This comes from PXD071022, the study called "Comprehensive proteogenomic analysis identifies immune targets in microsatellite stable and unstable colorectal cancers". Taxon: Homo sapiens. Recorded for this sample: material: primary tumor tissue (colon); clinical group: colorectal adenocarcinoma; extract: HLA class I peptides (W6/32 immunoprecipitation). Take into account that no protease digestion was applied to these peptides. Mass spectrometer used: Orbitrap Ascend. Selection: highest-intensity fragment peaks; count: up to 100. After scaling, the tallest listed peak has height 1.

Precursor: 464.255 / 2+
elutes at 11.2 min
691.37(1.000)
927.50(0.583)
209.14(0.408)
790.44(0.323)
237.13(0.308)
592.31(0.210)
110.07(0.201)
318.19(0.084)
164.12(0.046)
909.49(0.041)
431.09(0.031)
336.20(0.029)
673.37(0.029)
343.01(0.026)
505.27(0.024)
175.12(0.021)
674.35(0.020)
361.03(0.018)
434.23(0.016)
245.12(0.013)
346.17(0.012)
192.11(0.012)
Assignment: HVVSAATSR
Posterior probability: 99%
Also possible: none
Chemical formula: C38H66N14O13
Explained intensity: 95%
Cleavages seen: 6 of 8
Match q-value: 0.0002
Source protein: A disintegrin and metalloproteinase with thrombospondin motifs 2 (ADAMTS2, O95450)
Organism: Homo sapiens
Order not shown by the fragments: A6-S8
Explained peaks: 175.12 = y_1; 434.23 = y_4; 505.27 = y_5; 592.31 = y_6; 691.37 = y_7; 790.44 = y_8; 237.13 = b_2; 336.20 = b_3; 245.12 = y_2-NH3; 346.17 = y_3-NH3; 673.37 = y_7-H2O; 674.35 = y_7-NH3; 318.19 = b_3-H2O; 209.14 = a_2; 927.50 = p; 110.07 = imm H